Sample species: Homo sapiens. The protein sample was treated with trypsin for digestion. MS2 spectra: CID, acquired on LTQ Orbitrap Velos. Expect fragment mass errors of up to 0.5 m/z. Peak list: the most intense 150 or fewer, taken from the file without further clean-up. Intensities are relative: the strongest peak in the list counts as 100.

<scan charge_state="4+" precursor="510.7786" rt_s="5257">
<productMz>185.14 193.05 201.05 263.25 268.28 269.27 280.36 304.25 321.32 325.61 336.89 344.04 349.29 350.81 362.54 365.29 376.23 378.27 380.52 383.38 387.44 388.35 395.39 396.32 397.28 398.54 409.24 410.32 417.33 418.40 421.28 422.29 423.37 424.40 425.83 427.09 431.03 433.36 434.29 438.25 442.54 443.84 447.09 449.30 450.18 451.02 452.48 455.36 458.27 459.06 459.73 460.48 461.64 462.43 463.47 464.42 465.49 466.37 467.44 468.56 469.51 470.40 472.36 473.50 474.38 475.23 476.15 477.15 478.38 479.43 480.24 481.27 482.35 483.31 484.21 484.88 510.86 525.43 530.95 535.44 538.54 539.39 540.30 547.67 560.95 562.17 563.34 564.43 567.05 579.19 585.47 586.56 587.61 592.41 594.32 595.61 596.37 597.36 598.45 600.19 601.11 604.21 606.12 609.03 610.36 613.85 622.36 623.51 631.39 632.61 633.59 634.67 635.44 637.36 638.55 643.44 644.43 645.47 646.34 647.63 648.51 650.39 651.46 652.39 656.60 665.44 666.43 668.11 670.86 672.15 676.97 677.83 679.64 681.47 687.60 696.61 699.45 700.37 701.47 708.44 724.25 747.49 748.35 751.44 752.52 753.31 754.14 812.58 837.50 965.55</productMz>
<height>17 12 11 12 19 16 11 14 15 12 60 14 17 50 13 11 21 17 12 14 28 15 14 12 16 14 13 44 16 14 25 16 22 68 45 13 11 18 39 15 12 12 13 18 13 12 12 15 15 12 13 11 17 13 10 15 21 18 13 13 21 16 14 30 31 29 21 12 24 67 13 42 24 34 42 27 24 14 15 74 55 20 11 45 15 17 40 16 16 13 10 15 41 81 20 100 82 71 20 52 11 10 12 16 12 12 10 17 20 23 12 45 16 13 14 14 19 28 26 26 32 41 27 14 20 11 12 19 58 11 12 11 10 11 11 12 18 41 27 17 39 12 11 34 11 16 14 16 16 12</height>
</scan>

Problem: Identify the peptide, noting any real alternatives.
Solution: LR(+10)PGEHFVEDVTDTLK(+8)R(+10)
Confidence: 99%
Could also be: none

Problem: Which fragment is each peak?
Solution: 595.61 [b10 2+], 535.44 [y4], 424.40 [b7 2+], 670.86 [y11 2+], 538.54 [b9 2+], 350.81 [b6 2+], 425.83 [y7 2+], 547.67 [y9 2+], 700.37 [b6], 650.39 [y5], 563.34 [b5], 434.29 [y3 or b4], 483.31 [y8 2+], 751.44 [y6], 645.47 [b11 2+], 349.29 [a3], 185.14 [y1], 564.43 [b5 isotope], 321.32 [y2], 965.55 [y8], 752.52 [y6 isotope]

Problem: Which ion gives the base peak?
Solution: m/z 595.61 corresponds to b10 2+, i.e. the first 10 residues (LRPGEHFVED), charge 2+.